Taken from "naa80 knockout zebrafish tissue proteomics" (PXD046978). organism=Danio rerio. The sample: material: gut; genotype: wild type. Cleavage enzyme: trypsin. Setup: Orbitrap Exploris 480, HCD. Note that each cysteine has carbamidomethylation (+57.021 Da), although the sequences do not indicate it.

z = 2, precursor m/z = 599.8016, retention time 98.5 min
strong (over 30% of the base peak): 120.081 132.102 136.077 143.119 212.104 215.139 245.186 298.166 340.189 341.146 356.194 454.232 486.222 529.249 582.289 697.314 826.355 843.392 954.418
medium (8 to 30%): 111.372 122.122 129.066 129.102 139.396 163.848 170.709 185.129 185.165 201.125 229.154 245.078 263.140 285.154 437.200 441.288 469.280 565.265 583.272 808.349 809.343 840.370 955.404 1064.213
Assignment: NPEIQDEQLL
Conf.: almost certain
Lower-ranked matches: none in contention
PTMs: none; Cleavages seen: 8 of 9; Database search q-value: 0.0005; Source protein: Microsomal triglyceride transfer protein large subunit (mttp, A0A0R4IVV0); Organism: Danio rerio; Observed mass: 1197.589 Da; Order not shown by the fragments: N1-P2
Peak labels:
y(1) 132.102
b(2) 212.104
int. DE 245.078
y(2) 245.186
int. PEI 340.189
b(3) 341.146
b(4)-NH3 437.200
b(4) 454.232
int. EIQD 486.222
b(5)-NH3 565.265
b(5) 582.289
int. PEIQD 583.272
b(6) 697.314
b(7)-H2O 808.349
b(7) 826.355
b(8) 954.418